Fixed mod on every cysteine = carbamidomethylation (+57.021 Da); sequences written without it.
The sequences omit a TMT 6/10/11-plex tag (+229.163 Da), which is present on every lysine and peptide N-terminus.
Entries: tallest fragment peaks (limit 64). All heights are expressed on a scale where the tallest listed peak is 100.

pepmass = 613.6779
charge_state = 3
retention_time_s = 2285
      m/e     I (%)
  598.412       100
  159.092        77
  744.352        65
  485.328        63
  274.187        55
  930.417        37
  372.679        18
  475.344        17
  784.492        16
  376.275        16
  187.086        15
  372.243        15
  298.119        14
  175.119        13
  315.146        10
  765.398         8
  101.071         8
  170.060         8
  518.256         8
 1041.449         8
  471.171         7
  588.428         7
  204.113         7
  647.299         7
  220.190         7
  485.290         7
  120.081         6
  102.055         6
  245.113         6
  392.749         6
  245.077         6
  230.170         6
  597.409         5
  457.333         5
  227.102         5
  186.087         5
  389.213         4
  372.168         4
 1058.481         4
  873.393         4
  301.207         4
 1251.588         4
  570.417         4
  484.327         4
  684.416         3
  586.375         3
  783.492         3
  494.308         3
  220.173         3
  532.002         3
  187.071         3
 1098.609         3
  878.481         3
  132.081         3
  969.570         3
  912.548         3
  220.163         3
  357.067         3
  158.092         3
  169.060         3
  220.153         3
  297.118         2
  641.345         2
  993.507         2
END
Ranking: {"YVSEGIDEEIVK": "strong, 90%"}
Modified residues: only the fixed ones | Calculated mass: 1838.0079 Da | Precursor error: +2.2 ppm | Cleavages seen: 6 of 11 | Precursor neutral mass: 1838.012 Da | Residues whose order the peaks leave open: Y1-G5
Ion assignments: 475.344 = y2 | 376.275 = y1 | 765.398 = b5 | 588.428 = y3 | 102.055 = imm. E | 230.170 = cleaved tag | 457.333 = y2-H2O | 1251.588 = b9 | 570.417 = y3-H2O | 878.481 = b6 | 993.507 = b7
Likely also present: AAIIWQGEPEEDVR [z=3] - 175.119 = y1 | 274.187 = y2 | 372.243 = b2 | 389.213 = y3 | 485.328 = b3 | 518.256 = y4 | 598.412 = b4 | 647.299 = y5 | 744.352 = y6 | 784.492 = b5 | 873.393 = y7 | 912.548 = b6 | 930.417 = y8 | 969.570 = b7 | 1098.609 = b8

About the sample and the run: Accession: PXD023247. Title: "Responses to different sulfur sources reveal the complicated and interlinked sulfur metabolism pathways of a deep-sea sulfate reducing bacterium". The biological source of the sample is Oceanidesulfovibrio marinus. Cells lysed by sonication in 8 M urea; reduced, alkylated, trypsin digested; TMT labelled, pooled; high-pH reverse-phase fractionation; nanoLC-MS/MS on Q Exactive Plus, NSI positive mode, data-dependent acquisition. The proteins underwent trypsin digestion. Mass spectrometer Q Exactive Plus, fragmentation HCD.